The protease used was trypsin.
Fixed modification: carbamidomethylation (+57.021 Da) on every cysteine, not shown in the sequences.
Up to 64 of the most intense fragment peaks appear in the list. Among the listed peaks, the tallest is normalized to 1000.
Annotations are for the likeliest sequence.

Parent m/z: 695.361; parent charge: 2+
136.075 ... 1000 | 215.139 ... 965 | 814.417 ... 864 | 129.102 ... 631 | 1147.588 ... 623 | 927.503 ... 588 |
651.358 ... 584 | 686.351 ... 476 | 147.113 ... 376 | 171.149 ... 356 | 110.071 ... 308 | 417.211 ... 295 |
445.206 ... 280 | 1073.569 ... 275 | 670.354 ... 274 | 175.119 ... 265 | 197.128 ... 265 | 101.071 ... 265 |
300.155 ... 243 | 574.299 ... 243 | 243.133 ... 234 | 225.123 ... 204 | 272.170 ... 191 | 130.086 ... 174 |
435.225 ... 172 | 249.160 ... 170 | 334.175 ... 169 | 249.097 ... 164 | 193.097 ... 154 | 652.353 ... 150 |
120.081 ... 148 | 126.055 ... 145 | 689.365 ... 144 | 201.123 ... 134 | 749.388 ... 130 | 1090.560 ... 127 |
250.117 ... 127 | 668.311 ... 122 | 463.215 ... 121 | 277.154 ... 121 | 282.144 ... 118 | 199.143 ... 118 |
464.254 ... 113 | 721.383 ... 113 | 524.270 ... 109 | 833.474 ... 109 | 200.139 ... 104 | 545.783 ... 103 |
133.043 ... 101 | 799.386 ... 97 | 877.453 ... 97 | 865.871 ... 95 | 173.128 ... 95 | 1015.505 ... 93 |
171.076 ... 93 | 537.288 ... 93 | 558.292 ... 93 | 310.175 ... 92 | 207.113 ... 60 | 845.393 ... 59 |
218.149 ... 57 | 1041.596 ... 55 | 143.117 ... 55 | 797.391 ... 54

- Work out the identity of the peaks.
  y1 +R at 175.119, y5 at 651.358, y6 +Y at 814.417, y7 +L at 927.503, y7^2+ at 464.254, y8 +Y at 1090.560, y8^2+ at 545.783, y9 +G at 1147.588, y9^2+ at 574.299, b2 +EI at 243.133, b3 +G at 300.155, b4 +Y at 463.215, y6-NH3 at 797.391, b2-H2O at 225.123, b3-H2O at 282.144, b4-H2O at 445.206, b5-H2O at 558.292, a2 at 215.139, a4 at 435.225, parent-H2O^2+ at 686.351, int YL-CO at 249.160, int YL at 277.154, int IGY at 334.175, immonium Q at 101.071, immonium Y at 136.075

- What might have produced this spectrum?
  EIGYLYGQYKR
Match probability: 0.99

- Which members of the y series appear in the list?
  y1, y5, y6, y7, y8 and y9.

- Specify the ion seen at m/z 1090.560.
  m/z 1090.560 is labelled y8, which refers to the last 8 residues (YLYGQYKR), charge 1+.